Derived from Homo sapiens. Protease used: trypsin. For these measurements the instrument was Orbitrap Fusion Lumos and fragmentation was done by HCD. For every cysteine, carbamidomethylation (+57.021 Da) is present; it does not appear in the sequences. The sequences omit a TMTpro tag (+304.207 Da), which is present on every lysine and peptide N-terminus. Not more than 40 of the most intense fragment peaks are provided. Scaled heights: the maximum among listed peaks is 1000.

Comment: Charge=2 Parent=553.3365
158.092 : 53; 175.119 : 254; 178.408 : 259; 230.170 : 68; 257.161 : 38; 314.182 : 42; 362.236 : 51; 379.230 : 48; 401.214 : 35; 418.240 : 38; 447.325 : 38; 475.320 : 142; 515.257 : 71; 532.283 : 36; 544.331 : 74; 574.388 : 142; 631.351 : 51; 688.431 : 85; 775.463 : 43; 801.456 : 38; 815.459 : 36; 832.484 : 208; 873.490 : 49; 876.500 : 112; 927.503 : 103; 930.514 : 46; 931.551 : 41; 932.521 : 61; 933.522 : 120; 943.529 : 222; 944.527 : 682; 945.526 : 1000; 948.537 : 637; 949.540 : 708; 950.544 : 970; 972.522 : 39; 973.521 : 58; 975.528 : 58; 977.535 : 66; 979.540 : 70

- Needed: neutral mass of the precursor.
  Evaluating 2 × (m/z − 1.00728) gives 1104.658 Da.

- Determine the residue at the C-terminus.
  Arginine (R)

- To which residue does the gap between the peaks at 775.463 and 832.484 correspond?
  The distance between the peaks is 57.021, which fits the residue mass of glycine (G), 57.021.

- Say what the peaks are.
  158.092 is y1-NH3, 175.119 is y1, 257.161 is y2-NH3, 314.182 is y3-NH3, 362.236 is b1, 401.214 is y4-NH3, 418.240 is y4, 447.325 is a2, 475.320 is b2, 515.257 is y5-NH3, 532.283 is y5, 544.331 is p-H2O++, 574.388 is b3, 631.351 is y6, 688.431 is b4, 775.463 is b5, 815.459 is b6-NH3, 832.484 is b6, 931.551 is b7

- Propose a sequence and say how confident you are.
  1) GIVNSGVR - high